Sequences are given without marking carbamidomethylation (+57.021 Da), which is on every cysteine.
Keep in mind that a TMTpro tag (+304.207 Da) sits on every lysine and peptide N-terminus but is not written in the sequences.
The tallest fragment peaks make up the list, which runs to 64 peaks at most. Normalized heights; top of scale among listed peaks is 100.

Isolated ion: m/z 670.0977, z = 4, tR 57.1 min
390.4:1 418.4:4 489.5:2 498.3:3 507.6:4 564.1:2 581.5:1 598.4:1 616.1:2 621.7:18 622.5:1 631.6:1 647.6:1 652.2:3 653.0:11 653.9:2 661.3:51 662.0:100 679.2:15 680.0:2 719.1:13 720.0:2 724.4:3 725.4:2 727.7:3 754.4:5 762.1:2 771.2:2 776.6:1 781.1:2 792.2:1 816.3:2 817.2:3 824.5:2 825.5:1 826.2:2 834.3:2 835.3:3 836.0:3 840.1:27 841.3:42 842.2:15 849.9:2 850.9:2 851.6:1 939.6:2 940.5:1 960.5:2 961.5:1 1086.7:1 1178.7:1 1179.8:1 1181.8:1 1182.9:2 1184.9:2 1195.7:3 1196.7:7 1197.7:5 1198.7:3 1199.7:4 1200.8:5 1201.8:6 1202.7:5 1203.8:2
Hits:
1. IYKLDDPSCPRPECYR	very high
Mods: only the fixed ones; Elemental formula: C105[13C]14H187N27[15N]4O34S2; Precursor error: -1.2 ppm; Intensity explained: 27%; Bond coverage: 7 of 15; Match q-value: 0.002; Source protein: Eukaryotic translation initiation factor 2 subunit 3 (EIF2S3, P41091); Residues: 88-103; Taxon: Homo sapiens; Order taken from the database: Y2-K3, P7-R11, P12-E13, C14-R16
Interpreted peaks:
y3 498.3
y5 724.4
y10++ 661.3
y11++ 719.1
b1 418.4
b3++ 507.6
b4++ 564.1
b5++ 621.7
b6++ 679.2
y5 isotope 725.4

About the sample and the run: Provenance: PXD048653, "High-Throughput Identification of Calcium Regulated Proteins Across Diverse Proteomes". The biological material was derived from Homo sapiens. Protein digestion was performed with trypsin. Tandem mass spectra were obtained on Orbitrap Eclipse by means of CID fragmentation. Fragments were measured at unit resolution, so match them within 0.5 m/z.